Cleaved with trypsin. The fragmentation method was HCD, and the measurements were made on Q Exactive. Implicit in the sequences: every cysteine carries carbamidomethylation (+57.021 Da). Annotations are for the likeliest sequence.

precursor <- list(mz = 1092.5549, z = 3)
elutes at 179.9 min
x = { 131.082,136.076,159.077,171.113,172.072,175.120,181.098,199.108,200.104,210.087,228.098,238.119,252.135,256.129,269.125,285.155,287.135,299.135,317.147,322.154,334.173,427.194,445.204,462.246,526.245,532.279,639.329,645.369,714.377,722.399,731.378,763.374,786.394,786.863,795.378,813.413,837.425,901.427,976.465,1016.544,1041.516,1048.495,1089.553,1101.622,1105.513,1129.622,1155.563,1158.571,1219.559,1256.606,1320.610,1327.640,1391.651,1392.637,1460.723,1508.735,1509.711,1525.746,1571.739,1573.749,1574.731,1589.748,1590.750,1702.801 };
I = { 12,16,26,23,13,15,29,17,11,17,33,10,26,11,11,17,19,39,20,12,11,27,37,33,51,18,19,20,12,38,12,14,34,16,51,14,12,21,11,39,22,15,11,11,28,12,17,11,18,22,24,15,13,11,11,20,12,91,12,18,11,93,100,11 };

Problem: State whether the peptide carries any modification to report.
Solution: Yes. Modification list: oxidation on M30.

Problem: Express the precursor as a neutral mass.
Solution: 3274.643 Da, from (m/z − 1.00728) × 3.

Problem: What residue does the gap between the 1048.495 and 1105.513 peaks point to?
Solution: It works out to 57.018, which fits glycine (G) (residue mass 57.021).

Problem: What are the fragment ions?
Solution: 1590.75: y14 isotope, 1589.75: y14, 1525.75: y14-CH4SO, 795.38: y14^2, 526.25: y4, 299.14: b4-H2O, 722.40: y6-CH4SO, 445.20: b5, 786.39: y6, 462.25: y4-CH4SO, 228.10: b3-H2O, 181.10: PT-H2O internal, 1105.51: y9, 427.19: b5-H2O, 159.08: b2, 1320.61: y11, 171.11: GL internal, 1256.61: y11-CH4SO, 1041.52: y19-H2O^2, 901.43: y7, 317.15: b4, 287.14: SAQ internal, 639.33: y5, 1219.56: y10, 532.28: PASLY internal, 199.11: PT internal, 285.16: LNG internal, 1155.56: y10-CH4SO, 786.86: y14-NH3^2, 136.08: Imm-Y, 1048.50: y8, 1327.64: y12-CH4SO, 175.12: y1, 763.37: y14-CH4SO^2, 813.41: b9, 172.07: NG internal, 1391.65: y12, 322.15: y2, 131.08: a2, 1571.74: y14-H2O, 837.43: y7-CH4SO, 269.13: SAQ-H2O internal, 1460.72: b15, 1089.55: b11, 200.10: AQ internal, 1158.57: b12-H2O, 976.47: b10, 256.13: PAS internal, 238.12: PAS-H2O internal

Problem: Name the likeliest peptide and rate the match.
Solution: GTSAQPASLYLSLNGLLPTATNGFDFLGFM(ox)R (secure)

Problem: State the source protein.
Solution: Fibronectin type-III domain-containing protein (D9Q98_006320, A0A9D4TK77), residues 440 to 470 (other genes whose proteins hold it: 1).

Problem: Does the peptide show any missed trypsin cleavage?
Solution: There are none.

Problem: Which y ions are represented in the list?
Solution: y1, y2, y4, y5, y6, y7, y8, y9, y10, y11, y12 and y14.

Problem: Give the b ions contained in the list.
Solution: b2, b4, b5, b9, b10, b11 and b15.